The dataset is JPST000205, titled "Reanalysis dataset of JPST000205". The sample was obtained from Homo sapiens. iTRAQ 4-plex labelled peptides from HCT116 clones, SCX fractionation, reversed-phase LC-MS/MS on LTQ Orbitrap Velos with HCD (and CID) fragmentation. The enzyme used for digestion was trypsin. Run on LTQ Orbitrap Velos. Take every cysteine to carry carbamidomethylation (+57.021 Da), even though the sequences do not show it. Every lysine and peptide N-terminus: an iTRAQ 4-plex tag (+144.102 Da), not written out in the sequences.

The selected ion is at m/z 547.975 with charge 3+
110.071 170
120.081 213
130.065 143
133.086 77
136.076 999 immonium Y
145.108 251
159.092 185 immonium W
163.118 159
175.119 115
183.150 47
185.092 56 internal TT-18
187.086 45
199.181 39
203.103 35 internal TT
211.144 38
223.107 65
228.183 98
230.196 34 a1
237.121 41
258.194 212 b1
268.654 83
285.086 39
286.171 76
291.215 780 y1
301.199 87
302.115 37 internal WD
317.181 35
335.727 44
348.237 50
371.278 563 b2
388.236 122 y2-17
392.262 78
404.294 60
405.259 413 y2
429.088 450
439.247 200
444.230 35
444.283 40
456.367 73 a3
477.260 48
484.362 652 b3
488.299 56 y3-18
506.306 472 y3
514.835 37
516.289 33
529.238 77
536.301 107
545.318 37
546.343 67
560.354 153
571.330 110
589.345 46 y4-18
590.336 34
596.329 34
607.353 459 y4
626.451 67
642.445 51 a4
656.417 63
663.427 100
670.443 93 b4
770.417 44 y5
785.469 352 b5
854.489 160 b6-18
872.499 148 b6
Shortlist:
* LIIWDSYTTNK (0.99)
Theoretical neutral mass: 1640.9017 Da
Explained intensity: 62%
Observed mass: 1640.903 Da
Residues the ladder does not order: none